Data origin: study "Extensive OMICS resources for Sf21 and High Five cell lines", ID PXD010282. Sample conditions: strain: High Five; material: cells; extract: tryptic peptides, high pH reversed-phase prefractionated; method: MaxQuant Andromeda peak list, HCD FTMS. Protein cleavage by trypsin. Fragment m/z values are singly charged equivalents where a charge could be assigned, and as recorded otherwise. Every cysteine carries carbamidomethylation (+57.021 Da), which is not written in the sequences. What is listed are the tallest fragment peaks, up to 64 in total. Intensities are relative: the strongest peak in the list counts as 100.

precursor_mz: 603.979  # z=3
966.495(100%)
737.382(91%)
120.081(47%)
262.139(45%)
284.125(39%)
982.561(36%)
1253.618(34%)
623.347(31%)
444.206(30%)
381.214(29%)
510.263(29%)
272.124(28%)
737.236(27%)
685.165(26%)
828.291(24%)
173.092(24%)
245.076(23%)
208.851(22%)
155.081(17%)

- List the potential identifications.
  1) ATEAAISSLTQNLEFSK | 0.99

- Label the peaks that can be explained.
  y3+ = 381.21 | y4+ = 510.26 | y5+ = 623.35 | y6+ = 737.38 | y8+ = 966.50 | y11+ = 1253.62 | b2+ = 173.09 | b5+ = 444.21 | b2-H2O+ = 155.08 | b3-H2O+ = 284.13 | int EAA = 272.12 | imm. F = 120.08

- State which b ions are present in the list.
  b2 and b5.

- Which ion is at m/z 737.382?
  What appears at m/z 737.382 is y6+, namely the last 6 residues (NLEFSK), charge 1+.